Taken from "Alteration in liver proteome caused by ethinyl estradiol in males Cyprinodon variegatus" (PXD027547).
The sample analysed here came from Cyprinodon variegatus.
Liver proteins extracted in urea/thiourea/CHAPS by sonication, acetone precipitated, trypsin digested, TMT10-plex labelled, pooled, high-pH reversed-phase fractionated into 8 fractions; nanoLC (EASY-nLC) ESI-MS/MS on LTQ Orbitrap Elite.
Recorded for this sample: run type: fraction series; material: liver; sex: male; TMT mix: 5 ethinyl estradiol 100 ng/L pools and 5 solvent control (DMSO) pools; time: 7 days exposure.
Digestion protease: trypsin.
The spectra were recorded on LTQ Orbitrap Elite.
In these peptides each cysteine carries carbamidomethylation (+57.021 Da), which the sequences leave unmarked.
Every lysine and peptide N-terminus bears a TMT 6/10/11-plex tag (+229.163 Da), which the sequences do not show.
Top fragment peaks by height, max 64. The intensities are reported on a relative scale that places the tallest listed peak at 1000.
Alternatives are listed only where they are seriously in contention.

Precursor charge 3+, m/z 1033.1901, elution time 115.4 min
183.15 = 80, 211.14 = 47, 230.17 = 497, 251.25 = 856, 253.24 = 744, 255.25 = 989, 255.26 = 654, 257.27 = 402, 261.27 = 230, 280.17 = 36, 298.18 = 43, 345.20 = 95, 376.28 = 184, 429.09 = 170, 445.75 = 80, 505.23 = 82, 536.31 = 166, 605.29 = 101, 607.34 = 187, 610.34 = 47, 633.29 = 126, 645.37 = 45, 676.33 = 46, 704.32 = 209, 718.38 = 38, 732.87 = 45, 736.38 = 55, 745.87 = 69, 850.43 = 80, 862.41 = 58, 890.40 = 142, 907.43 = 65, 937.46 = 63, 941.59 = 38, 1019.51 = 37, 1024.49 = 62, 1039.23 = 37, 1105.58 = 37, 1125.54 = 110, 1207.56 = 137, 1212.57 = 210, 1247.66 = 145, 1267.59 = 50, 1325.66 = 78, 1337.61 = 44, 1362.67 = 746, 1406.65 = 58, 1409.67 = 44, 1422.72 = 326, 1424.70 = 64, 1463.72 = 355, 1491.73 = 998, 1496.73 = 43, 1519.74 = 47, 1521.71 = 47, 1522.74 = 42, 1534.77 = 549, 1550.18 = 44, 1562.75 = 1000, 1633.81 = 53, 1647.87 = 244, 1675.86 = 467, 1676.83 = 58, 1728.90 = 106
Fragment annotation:
- 376.28: y1
- 536.31: y2
- 607.34: y3
- 736.38: y4
- 850.43: y5
- 937.46: y6
- 1024.49: y7
- 1125.54: y8
- 1212.57: y9
- 1325.66: y10
- 1422.72: y11
- 345.20: b1
- 505.23: b2
- 633.29: b3
- 704.32: b4
- 890.40: b5
- 1247.66: b6
- 1362.67: b7
- 1491.73: b8
- 1562.75: b9
- 1675.86: b10
- 718.38: y4-H2O
- 605.29: a3
- 862.41: a5
- 1534.77: a9
- 183.15: internal LP-CO
- 211.14: internal LP
- 280.17: internal PLS-H2O
- 298.18: internal PLS
- 230.17: cleaved tag
Candidate: DCQAWKDEALPLSTSSNEACK - very high, 99%
Modifications: only the fixed ones; Formula: C123[13C]12H216N31[15N]3O44S2; Explained intensity: 54%; Protein: Tetratricopeptide repeat protein 38 (A0A3Q2E5S9); Location: 8-28; Organism: Cyprinodon variegatus; Precursor neutral mass: 3096.548 Da